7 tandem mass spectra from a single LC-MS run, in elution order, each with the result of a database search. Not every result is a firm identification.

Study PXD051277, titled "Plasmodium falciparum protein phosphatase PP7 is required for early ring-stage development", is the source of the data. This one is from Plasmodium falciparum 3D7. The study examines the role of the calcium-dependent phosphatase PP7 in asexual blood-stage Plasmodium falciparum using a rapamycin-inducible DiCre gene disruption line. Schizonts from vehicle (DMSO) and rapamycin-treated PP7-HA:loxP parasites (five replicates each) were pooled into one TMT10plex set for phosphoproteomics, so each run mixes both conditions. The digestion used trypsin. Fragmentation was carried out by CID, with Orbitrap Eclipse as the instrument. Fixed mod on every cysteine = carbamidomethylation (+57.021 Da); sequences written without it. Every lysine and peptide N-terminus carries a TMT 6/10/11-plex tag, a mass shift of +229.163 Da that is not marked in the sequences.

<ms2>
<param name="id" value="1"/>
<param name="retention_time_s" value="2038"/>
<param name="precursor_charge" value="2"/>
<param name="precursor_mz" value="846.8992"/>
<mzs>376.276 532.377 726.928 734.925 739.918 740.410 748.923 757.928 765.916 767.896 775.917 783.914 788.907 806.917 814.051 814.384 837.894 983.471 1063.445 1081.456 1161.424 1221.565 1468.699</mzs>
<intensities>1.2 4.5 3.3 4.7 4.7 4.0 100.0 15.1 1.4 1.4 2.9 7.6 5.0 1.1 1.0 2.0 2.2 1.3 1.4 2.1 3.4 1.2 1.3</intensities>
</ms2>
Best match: YRS(ph)S(ph)YDRK
Confidence: 65%
Lower-ranked matches: Y(ph)RSS(ph)YDRK (confidence 10%); Y(ph)RS(ph)SYDRK (confidence 5%); YRS(ph)SY(ph)DRK (confidence 5%)
Protein: Serine/arginine-rich splicing factor 12 (PF3D7_0503300, Q8I468)
Matched peaks, taking the likeliest candidate:
- y1+, 376.276
- y2+, 532.377
- prec-H2O++, 837.894
- b6-H3PO4+, 1063.445
- b6+, 1161.424

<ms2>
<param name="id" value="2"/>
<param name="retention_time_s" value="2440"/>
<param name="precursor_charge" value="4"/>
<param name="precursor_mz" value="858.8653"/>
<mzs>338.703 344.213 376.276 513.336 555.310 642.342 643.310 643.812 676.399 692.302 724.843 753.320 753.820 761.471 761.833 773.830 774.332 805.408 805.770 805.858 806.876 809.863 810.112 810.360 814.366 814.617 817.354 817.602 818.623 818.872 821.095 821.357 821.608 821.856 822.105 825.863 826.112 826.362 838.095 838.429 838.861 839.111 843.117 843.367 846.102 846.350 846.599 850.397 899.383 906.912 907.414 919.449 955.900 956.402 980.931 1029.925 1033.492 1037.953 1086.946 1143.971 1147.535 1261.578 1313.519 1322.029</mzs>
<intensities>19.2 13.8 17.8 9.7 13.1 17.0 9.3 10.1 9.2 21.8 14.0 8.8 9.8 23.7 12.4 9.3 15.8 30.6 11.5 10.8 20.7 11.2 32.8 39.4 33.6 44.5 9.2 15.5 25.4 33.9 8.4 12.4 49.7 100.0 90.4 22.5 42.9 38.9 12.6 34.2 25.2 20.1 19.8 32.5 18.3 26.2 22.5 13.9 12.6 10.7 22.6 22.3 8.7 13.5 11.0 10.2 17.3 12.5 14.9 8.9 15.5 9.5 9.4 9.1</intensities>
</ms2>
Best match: NPNSYNNNNNM(ox)NSYYSHNSS(ph)DYHK
Confidence: 35%
Lower-ranked matches: NPNSYNNNNNM(ox)NSYYSHNS(ph)SDYHK (confidence 30%); NPNSYNNNNNM(ox)NSYYS(ph)HNSSDYHK (confidence 30%)
Protein: Protein DOP1 homolog PFC0245c (PFC0245c, O97239)
Matched peaks, taking the likeliest candidate:
- y3++, 338.703
- b1+, 344.213
- y1+, 376.276
- y2+, 513.336
- b3+, 555.310
- b4+, 642.342
- y9-H3PO4++, 643.310
- y9-H3PO4++ isotope, 643.812
- y3+, 676.399
- y9++, 692.302
- y10-H3PO4++, 724.843
- y10++, 773.830
- y10++ isotope, 774.332
- b5+, 805.408
- y11-H2O++, 846.350
- y13-H3PO4++, 906.912
- y13-H3PO4++ isotope, 907.414
- b6+, 919.449
- y13++, 955.900
- y13++ isotope, 956.402
- b7+, 1033.492
- b8+, 1147.535
- b9+, 1261.578

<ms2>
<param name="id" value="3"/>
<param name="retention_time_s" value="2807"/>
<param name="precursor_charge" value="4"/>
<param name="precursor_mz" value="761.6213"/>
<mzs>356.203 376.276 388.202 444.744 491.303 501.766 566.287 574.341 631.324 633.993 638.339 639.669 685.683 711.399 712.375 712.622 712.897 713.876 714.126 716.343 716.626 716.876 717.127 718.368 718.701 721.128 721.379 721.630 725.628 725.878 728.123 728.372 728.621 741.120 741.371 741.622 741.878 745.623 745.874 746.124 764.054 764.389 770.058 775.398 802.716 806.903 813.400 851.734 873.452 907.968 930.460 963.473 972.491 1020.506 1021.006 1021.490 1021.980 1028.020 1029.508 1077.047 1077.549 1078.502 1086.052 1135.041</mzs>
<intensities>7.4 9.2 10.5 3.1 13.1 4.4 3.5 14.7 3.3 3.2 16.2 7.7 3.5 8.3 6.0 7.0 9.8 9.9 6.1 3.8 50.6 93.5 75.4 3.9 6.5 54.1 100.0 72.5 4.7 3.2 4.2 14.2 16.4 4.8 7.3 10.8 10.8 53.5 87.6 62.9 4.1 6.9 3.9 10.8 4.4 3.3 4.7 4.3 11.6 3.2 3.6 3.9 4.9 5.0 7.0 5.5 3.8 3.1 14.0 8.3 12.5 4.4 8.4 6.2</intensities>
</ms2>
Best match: DTQGELS(ph)SQKGNEENIHM(ox)DK
Confidence: 60%
Lower-ranked matches: DTQGELSS(ph)QKGNEENIHM(ox)DK (confidence 40%)
Protein: Protein transport protein SEC16, putative (PF3D7_1119900, Q8IIG8)
Matched peaks, taking the likeliest candidate:
- y4-CH4SO++, 356.203
- y1+, 376.276
- y4++, 388.202
- y5++, 444.744
- y2+, 491.303
- y6++, 501.766
- y7++, 566.287
- y3-CH4SO+, 574.341
- b4+, 631.324
- y3+, 638.339
- y12+++, 639.669
- y4-CH4SO+, 711.399
- y10++, 716.343
- prec-CH4SO++++, 745.623
- prec-CH4SO++++ isotope, 745.874
- prec-CH4SO++++ 2nd isotope, 746.124
- y4+, 775.398
- b17+++, 802.716
- b10++, 806.903
- b18+++, 851.734
- b6+, 873.452
- b13-H3PO4++, 907.968
- b14-H3PO4++, 972.491
- b8-H3PO4+, 1029.508
- b15++, 1078.502
- b16-H3PO4++, 1086.052
- b16++, 1135.041

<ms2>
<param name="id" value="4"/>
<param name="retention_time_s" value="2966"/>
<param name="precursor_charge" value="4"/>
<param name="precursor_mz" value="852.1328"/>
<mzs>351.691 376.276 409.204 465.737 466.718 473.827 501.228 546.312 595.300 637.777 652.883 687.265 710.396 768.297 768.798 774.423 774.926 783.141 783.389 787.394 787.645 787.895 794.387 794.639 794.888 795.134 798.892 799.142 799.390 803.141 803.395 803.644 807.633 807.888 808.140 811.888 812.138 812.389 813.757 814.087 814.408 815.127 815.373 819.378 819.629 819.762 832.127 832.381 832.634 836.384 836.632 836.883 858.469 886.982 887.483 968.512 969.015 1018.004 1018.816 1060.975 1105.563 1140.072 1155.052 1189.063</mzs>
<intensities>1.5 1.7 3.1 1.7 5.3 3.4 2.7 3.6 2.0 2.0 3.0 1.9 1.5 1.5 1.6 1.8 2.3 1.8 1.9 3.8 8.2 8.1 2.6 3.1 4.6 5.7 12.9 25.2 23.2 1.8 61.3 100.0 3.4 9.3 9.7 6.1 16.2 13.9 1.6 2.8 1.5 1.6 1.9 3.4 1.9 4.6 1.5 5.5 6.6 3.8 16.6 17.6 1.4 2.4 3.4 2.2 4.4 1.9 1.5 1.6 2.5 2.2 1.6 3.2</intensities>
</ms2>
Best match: SRNDDDS(ph)SGEYGS(ph)VQDENDVNKK
Confidence: 75%
Lower-ranked matches: SRNDDDSS(ph)GEYGS(ph)VQDENDVNKK (confidence 10%)
Protein: Conserved oligomeric Golgi complex subunit 4, putative (PF3D7_0615800, C6KSZ9)
Matched peaks, taking the likeliest candidate:
- b4++, 351.691
- y1+, 376.276
- b5++, 409.204
- b6++, 466.718
- y4++, 473.827
- b7-H3PO4++, 501.228
- b10-H3PO4++, 637.777
- y7++, 652.883
- y8++, 710.396
- b11++, 768.297
- b11++ isotope, 768.798
- y9++, 774.423
- y9++ isotope, 774.926
- b5-H2O+, 799.390
- y11-H3PO4++, 858.469
- y12-H3PO4++, 886.982
- y12-H3PO4++ isotope, 887.483
- y13-H3PO4++, 968.512
- y13-H3PO4++ isotope, 969.015

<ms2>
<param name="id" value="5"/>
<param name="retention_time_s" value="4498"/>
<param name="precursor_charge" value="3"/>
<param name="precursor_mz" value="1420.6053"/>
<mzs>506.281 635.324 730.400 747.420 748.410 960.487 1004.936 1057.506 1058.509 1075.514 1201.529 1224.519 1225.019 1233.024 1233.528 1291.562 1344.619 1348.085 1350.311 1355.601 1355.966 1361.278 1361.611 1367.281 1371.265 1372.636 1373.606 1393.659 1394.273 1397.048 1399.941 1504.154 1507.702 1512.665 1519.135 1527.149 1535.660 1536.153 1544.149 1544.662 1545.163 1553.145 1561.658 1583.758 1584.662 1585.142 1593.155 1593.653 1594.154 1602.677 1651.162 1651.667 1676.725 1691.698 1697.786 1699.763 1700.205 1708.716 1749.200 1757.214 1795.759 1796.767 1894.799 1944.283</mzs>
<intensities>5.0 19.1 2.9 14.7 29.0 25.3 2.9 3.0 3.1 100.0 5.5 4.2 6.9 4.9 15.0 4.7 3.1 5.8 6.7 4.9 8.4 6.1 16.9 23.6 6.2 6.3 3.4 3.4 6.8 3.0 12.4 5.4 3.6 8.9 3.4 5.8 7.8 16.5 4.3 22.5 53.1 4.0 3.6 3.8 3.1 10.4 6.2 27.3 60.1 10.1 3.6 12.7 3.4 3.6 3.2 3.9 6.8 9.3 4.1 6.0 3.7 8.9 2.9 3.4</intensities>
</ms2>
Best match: FEEIPDDPNNS(ph)LDNTENSEHM(ox)NTNNNSDQNEK
Confidence: 55%
Matched peaks:
- b2+, 506.281
- b3+, 635.324
- b4-H2O+, 730.400
- y4+, 747.420
- b4+, 748.410
- b6+, 960.487
- b7-H2O+, 1057.506
- b7-H2O+ isotope, 1058.509
- b7+, 1075.514
- y19-NH3++, 1224.519
- y19-NH3++ isotope, 1225.019
- y19++, 1233.024
- y25-H3PO4++, 1544.149
- y25++, 1593.155
- b13-H3PO4+, 1697.786
- b13+, 1795.759

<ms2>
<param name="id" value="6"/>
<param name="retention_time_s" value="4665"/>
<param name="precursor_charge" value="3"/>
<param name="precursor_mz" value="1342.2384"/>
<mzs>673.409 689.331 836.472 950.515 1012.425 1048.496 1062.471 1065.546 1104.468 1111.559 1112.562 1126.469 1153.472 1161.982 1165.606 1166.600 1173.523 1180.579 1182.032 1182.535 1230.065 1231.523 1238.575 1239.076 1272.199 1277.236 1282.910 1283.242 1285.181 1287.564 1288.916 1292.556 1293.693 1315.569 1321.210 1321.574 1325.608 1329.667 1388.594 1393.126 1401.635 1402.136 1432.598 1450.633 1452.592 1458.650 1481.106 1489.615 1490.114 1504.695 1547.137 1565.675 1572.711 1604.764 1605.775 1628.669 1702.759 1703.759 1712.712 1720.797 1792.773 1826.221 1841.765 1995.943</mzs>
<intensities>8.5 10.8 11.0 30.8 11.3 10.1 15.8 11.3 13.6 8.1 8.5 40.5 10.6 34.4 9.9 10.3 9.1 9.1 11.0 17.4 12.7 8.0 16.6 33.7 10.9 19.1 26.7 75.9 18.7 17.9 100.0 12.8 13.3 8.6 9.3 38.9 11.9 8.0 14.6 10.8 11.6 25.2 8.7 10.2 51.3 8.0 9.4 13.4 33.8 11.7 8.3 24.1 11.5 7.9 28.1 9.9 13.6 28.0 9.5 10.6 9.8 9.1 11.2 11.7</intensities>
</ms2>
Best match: DNENM(ox)YNPNDIHNNNYNNYYTNNYS(ph)VEK
Confidence: 90%
Precursor mass error: -2.9 ppm | Bond coverage: 7 of 27 | Protein: Inner membrane complex protein 1e, putative (PF3D7_0304100, O97229) | Order not shown by the fragments: D1-Y6, P8-D10, H12-Y16, N18-N22, N23-K28
Matched peaks:
- y4-H3PO4+, 673.409
- y5-H3PO4+, 836.472
- y6-H3PO4+, 950.515
- b6+, 1012.425
- y6+, 1048.496
- b7-CH4SO+, 1062.471
- b16++, 1104.468
- b7+, 1126.469
- y8-H3PO4+, 1165.606
- y8-H3PO4+ isotope, 1166.600
- b10-CH4SO+, 1388.594
- b10+, 1452.592
- b11+, 1565.675
- y11-H3PO4+, 1605.775
- y11+, 1703.759

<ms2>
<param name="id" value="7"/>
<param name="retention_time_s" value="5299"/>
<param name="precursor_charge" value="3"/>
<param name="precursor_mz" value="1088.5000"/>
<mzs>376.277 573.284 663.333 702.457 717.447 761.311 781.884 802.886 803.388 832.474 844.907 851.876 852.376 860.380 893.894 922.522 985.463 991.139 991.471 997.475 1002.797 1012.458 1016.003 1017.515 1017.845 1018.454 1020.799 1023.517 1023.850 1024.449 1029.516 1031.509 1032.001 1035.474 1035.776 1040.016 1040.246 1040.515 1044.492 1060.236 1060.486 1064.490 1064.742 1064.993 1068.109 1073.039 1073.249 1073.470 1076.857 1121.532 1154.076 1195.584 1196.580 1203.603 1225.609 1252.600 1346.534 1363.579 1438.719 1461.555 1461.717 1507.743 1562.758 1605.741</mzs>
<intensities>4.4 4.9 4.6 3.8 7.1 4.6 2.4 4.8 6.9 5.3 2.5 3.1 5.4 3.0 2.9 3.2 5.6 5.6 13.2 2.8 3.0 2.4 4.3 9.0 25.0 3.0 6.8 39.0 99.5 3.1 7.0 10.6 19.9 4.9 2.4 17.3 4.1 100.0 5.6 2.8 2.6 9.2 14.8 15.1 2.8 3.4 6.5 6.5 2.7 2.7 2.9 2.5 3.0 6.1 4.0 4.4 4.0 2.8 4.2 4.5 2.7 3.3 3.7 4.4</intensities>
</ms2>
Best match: KDETAAS(ph)DCADTPNILYVGPHQS(ph)R
Confidence: 60%
Lower-ranked matches: KDET(ph)AASDCADTPNILYVGPHQS(ph)R (confidence 25%)
Protein: Polyadenylate-binding protein (PF3D7_1224300, Q8I5H4)
Matched peaks, taking the likeliest candidate:
- y6-H3PO4+, 663.333
- b2+, 702.457
- y6+, 761.311
- b11-H3PO4++, 802.886
- b11-H3PO4++ isotope, 803.388
- b11++, 851.876
- b11++ isotope, 852.376
- y7+, 860.380
- b12-NH3++, 893.894
- b15++, 1064.490
- b15++ isotope, 1064.993